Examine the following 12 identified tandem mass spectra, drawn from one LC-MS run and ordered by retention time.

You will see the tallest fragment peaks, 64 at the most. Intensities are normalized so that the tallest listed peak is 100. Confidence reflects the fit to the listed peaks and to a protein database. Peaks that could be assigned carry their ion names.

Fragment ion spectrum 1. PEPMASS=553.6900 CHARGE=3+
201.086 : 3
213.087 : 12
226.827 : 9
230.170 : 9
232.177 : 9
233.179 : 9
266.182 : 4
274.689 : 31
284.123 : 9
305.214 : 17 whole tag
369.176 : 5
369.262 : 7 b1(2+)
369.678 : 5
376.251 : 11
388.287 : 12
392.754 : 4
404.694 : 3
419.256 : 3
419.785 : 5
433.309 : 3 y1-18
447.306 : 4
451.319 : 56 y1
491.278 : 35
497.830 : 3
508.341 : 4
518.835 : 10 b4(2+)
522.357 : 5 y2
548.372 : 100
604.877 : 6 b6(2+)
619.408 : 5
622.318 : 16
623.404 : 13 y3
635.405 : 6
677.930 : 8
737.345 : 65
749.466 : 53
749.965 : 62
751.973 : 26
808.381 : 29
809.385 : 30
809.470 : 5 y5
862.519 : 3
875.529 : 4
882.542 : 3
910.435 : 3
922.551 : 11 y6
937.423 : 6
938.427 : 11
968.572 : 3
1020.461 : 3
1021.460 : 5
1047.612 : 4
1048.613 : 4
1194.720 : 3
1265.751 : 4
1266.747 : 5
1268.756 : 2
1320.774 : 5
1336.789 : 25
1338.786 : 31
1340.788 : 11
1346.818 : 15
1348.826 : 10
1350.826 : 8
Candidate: [TMTpro]-K[TMTpro]LADTAK[TMTpro]
Reliability: 90%
Likely also present: [TMTpro]-ADMDAETAPK[TMTpro], charge 3, m/z 552.96; its peaks: 491.278 is b2; 548.372 is y2; 619.408 is y3; 622.318 is b3; 737.345 is b4; 808.381 is b5; 937.423 is b6

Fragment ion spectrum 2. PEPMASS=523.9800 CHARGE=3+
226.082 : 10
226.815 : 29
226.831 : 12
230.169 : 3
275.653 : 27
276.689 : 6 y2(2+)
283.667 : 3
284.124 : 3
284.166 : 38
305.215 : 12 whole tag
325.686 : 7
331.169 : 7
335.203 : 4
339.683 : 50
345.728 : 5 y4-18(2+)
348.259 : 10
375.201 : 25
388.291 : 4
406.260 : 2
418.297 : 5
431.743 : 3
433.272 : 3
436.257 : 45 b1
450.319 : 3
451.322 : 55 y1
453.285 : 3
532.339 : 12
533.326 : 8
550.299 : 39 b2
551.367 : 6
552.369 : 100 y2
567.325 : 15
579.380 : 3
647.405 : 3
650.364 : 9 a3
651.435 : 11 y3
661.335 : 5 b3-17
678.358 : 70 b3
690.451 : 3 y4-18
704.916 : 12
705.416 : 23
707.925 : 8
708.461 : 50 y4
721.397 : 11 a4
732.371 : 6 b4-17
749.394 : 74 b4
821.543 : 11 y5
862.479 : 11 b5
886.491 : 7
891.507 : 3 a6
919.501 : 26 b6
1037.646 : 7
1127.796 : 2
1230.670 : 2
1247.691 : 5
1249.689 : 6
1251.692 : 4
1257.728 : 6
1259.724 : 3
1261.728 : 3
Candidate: [TMTpro]-MNQALGVTK[TMTpro]
Reliability: 99%

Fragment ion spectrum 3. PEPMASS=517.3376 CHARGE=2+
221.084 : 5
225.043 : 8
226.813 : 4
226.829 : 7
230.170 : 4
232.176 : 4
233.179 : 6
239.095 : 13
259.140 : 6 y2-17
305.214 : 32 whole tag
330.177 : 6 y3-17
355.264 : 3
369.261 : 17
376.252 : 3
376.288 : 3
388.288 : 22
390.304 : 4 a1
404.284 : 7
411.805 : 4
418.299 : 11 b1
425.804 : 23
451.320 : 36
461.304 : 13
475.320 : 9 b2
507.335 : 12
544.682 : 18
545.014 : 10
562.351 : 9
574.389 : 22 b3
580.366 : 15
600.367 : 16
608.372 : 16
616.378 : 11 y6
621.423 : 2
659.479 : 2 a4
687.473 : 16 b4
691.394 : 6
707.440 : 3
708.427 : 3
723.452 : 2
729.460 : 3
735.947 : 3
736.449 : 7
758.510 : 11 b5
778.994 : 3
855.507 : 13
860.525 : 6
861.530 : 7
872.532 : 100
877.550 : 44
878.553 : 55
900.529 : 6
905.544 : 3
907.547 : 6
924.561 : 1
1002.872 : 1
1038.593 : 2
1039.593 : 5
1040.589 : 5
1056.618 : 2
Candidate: [TMTpro]-IGVLATR
Reliability: 90%

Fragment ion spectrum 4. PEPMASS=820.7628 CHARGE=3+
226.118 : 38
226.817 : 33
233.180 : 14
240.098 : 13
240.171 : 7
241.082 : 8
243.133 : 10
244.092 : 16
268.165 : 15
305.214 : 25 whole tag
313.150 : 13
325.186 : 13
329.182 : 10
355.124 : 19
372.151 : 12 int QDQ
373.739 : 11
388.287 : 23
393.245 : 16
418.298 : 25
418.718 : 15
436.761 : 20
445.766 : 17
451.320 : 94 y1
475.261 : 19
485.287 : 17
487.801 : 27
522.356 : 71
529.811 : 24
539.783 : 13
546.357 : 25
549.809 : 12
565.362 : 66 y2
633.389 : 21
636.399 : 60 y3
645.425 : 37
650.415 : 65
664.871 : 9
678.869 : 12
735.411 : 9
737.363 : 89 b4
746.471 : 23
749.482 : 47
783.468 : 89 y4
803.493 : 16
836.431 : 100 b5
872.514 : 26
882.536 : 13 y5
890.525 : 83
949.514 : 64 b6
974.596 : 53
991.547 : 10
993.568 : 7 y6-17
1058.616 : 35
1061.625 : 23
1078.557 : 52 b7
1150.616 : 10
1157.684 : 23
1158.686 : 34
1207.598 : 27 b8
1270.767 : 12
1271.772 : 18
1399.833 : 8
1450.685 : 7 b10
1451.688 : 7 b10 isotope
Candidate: [TMTpro]-ESTDVLEEQDQVFANK[TMTpro]
Reliability: 99%
Likely also present: [TMTpro]-IQVTGSPAVLQSPQVQAK[TMTpro], charge 3, m/z 820.49; its peaks: 522.356 is y2; 546.357 is b2; 645.425 is b3; 650.415 is y3; 746.471 is b4; 749.482 is y4; 803.493 is b5; 890.525 is b6; 974.596 is y6; 1058.616 is b8; 1061.625 is y7; 1157.684 is b9; 1270.767 is b10

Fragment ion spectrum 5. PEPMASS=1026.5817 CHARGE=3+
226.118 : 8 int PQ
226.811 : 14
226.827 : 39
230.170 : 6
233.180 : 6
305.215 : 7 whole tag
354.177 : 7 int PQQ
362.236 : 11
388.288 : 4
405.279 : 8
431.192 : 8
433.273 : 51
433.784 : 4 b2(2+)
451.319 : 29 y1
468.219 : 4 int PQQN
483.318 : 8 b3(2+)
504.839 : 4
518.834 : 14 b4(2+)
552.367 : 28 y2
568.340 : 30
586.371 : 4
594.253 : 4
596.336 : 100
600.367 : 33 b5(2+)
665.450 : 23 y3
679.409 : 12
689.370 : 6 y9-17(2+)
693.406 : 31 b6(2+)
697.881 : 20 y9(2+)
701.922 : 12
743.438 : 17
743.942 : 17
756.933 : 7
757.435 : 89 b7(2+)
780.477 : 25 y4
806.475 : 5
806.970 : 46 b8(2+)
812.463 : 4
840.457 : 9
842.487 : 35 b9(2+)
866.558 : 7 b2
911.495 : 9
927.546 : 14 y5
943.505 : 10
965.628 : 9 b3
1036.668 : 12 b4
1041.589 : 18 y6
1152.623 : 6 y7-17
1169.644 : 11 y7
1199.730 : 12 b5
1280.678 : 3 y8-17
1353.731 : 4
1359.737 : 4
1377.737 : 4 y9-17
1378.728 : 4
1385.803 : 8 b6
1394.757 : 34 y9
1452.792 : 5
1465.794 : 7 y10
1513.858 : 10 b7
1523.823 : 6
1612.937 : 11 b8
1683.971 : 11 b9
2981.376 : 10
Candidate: [TMTpro]-EK[TMTpro]VAYWQVAPQQNFDLTK[TMTpro]
Reliability: 99%

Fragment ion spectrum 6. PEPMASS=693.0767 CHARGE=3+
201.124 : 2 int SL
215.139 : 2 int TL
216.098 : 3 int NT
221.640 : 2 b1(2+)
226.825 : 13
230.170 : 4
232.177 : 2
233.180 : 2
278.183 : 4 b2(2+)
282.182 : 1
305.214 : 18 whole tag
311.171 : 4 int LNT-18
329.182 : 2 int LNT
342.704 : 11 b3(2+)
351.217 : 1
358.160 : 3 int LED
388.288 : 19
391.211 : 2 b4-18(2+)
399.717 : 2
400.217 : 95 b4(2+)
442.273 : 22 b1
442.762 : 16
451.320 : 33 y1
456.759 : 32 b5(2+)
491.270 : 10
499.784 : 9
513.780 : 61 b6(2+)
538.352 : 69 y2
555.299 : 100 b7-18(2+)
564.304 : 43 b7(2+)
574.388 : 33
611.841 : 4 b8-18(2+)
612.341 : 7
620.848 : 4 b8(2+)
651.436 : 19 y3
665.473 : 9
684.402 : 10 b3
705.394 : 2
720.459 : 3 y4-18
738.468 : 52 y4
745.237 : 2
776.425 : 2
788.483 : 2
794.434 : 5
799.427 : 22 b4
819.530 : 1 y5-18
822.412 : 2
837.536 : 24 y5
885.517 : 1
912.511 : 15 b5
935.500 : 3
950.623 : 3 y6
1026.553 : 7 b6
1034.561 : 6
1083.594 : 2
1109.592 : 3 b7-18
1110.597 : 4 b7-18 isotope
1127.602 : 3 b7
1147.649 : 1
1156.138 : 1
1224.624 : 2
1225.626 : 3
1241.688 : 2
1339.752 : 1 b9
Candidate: [TMTpro]-HLEDLNTLVSLSK[TMTpro]
Reliability: 99%

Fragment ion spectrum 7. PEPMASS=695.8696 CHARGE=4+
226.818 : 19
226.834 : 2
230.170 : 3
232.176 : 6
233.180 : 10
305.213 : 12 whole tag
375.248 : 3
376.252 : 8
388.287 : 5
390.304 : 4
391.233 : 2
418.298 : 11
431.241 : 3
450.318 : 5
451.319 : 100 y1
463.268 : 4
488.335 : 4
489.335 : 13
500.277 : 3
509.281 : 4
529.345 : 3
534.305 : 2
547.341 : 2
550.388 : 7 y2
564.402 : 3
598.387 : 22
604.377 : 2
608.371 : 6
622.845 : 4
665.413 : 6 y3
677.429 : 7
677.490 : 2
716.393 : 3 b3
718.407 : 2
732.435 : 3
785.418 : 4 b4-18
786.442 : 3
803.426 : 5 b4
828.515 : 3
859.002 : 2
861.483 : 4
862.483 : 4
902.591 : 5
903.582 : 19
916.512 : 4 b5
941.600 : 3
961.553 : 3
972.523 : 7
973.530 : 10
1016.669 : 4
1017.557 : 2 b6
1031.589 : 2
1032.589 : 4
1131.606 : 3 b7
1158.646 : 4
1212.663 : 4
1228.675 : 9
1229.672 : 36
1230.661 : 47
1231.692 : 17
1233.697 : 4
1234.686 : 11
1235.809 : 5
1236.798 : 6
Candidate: [TMTpro]-YFTSLTNLPASTAGGNSEDVK[TMTpro]
Reliability: 90%
Likely also present: [TMTpro]-ALPELLK[TMTpro], charge 2, m/z 696.46; its peaks: 489.335 is b2; 564.402 is y2; 677.490 is y3; 828.515 is b5; 903.582 is y5; 941.600 is b6; 1016.669 is y6

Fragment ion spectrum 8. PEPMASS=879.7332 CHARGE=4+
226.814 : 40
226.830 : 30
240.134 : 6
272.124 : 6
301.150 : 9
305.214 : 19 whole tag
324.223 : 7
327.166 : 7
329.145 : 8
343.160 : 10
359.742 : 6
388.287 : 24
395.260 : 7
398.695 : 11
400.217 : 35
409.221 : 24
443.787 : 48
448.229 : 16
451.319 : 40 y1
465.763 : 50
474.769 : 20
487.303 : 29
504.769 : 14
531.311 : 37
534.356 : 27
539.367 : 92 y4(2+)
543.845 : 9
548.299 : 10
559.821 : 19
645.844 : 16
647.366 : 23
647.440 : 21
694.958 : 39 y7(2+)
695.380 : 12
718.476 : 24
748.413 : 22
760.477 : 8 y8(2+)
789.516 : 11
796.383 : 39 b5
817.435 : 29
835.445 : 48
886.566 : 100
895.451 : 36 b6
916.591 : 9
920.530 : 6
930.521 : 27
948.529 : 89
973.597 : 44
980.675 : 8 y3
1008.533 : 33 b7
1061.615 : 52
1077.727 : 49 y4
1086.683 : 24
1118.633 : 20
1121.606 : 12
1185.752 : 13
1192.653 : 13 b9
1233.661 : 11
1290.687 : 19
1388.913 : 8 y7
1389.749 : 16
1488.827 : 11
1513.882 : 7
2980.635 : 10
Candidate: [TMTpro]-SGTMDVILAGGTENMSQMPTLPPK[TMTpro]K[TMTpro]
Reliability: 90%

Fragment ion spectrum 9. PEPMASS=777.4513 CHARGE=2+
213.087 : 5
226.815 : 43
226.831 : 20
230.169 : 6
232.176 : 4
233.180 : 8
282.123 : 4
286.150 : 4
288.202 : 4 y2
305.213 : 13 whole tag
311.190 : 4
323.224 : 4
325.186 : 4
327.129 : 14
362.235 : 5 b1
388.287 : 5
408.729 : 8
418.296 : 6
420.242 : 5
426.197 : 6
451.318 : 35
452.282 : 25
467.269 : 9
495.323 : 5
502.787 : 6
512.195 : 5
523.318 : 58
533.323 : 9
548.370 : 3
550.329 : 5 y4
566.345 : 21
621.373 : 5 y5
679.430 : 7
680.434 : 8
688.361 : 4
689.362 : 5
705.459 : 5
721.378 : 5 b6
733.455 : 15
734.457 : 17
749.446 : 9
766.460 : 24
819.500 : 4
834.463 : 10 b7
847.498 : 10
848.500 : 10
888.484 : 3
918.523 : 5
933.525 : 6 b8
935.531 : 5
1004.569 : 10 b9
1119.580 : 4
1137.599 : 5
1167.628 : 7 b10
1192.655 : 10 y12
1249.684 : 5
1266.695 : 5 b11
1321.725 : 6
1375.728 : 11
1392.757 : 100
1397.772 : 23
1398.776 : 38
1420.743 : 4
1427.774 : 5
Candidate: [TMTpro]-GSGAGSLVAYVLR
Reliability: 90%

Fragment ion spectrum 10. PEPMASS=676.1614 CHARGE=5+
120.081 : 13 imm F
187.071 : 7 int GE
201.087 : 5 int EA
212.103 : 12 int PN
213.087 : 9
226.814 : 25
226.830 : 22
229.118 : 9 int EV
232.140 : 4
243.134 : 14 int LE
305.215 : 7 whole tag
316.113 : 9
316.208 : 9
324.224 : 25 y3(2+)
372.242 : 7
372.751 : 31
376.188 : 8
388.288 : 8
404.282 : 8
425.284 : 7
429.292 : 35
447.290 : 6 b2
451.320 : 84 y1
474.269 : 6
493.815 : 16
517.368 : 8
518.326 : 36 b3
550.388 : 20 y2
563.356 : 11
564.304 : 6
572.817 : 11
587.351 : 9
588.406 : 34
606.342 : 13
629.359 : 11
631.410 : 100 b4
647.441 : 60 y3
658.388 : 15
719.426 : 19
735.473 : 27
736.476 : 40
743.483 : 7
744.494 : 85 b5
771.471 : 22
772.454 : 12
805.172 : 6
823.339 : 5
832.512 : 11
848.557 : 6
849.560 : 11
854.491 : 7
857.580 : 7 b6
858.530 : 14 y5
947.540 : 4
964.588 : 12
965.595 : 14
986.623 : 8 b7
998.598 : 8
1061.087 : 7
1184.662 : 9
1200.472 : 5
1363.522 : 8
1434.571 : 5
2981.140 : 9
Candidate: [TMTpro]-AAALILEVAGGEAYADHHDFYPNPVK[TMTpro]
Reliability: 90%

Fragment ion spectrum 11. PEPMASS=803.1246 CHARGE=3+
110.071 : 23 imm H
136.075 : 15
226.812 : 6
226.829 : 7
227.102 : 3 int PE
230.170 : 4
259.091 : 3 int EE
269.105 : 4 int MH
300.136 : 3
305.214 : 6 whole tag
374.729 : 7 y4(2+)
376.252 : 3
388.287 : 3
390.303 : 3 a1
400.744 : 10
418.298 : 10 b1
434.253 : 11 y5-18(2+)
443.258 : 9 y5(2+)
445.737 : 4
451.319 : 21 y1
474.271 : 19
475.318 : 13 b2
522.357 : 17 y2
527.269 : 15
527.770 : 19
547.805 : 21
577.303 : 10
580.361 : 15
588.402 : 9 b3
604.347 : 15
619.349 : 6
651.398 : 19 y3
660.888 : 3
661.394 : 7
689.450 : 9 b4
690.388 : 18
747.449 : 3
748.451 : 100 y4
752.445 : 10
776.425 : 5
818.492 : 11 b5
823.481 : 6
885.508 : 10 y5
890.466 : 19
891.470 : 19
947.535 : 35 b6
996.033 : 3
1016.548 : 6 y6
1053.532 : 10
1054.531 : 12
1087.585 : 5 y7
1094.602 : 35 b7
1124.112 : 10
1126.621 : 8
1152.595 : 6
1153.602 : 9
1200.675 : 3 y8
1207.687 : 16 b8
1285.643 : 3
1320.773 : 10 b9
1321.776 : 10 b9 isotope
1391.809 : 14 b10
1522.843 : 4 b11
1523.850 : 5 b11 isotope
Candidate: [TMTpro]-LGLTEEFILAMHPEAK[TMTpro]
Reliability: 99%

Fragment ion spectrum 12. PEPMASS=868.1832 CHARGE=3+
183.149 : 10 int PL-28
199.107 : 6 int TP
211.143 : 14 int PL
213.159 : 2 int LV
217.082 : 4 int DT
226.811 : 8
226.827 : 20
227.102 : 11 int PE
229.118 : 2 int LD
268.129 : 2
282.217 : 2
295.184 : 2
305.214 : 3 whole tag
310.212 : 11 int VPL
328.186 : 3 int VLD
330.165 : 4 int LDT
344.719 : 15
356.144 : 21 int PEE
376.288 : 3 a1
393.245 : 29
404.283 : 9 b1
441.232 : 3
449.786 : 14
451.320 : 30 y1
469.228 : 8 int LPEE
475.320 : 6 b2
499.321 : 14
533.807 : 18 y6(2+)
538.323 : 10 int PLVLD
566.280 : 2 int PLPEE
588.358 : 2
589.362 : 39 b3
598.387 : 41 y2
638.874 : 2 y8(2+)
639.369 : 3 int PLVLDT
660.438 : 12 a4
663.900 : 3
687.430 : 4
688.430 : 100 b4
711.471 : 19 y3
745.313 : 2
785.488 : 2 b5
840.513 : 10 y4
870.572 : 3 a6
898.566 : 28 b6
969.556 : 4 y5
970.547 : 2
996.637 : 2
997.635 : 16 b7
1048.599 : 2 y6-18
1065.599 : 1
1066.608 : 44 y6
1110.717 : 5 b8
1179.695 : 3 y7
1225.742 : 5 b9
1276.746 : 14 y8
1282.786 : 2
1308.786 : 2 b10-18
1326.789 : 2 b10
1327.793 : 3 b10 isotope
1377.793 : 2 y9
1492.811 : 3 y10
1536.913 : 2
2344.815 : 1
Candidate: [TMTpro]-VANVPLVLDTPLPEELFK[TMTpro]
Reliability: 99%

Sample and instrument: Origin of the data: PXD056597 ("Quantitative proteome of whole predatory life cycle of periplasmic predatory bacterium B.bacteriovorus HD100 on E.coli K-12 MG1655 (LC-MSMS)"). The material is from Bdellovibrio bacteriovorus HD100. Recorded for this sample: strain: HD100 and K-12 MG1655; material: cell pellet; genotype: wild type; medium: Ca/HEPES buffer. Digestion protease: trypsin. Spectrometer: Orbitrap Fusion Lumos.